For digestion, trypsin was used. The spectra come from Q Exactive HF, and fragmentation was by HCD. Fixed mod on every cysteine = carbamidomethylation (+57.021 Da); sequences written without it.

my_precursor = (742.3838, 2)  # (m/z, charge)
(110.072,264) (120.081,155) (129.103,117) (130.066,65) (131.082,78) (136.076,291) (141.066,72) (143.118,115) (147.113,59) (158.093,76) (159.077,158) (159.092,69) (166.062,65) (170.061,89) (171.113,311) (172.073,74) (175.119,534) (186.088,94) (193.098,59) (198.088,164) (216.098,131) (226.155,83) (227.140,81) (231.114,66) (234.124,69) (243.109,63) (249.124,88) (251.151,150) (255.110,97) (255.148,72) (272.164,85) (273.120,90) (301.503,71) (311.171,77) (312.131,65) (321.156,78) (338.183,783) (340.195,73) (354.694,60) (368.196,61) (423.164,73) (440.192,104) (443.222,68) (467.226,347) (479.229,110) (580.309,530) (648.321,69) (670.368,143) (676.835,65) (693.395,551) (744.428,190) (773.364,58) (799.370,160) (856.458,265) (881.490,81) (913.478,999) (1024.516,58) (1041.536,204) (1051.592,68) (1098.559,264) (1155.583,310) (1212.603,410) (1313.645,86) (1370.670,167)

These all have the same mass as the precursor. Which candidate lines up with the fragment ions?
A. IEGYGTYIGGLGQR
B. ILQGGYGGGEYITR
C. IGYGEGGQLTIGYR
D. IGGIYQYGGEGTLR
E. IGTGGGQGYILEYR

Option E.

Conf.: very strong, 99%
Marked peaks: {"internal GT-CO": 131.082, "imm(Y)": 136.076, "internal GT-H2O": 141.066, "a2": 143.118, "y1-NH3": 158.093, "internal GT": 159.077, "b2": 171.113, "internal GGG": 172.073, "y1": 175.119, "internal GQ": 186.088, "internal GTG-H2O": 198.088, "internal GTG": 216.098, "internal GGQ": 243.109, "b3": 272.164, "internal GTGG": 273.120, "b4-H2O": 311.171, "y2-NH3": 321.156, "y2": 338.183, "b5-H2O": 368.196, "b6": 443.222, "y3": 467.226, "y4": 580.309, "y12-H2O++": 648.321, "y13-H2O++": 676.835, "y5": 693.395, "b9-H2O": 773.364, "y6": 856.458, "y7": 913.478, "y8-NH3": 1024.516, "y8": 1041.536, "y9": 1098.559, "y10": 1155.583, "y11": 1212.603, "y12": 1313.645, "y13": 1370.670}